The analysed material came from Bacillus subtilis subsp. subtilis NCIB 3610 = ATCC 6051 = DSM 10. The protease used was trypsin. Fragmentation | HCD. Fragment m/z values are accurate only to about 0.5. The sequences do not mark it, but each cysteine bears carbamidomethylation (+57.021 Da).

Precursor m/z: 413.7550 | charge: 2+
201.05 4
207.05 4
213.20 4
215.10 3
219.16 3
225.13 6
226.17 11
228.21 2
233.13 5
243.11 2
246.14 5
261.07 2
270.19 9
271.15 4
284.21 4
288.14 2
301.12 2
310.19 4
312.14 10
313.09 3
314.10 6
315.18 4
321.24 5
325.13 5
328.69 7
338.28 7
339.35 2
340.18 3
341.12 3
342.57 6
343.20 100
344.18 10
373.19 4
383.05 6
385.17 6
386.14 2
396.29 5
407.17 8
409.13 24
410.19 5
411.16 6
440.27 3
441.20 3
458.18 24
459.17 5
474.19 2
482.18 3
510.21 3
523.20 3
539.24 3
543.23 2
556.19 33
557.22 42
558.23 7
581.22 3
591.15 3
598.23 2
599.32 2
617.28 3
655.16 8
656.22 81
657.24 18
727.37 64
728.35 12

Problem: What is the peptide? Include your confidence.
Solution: VAVVDPVK
Match confidence: 99%

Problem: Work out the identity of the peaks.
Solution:
  246.14 y2
  343.20 y3
  458.18 y4
  557.22 y5
  656.22 y6
  727.37 y7
  270.19 b3
  581.22 b6
  325.13 y3-H2O
  539.24 y5-H2O
  459.17 y4+i
  558.23 y5+i
  657.24 y6+i
  728.35 y7+i

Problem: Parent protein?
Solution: N5-carboxyaminoimidazole ribonucleotide synthase (purK, P12045), residues 35 to 42.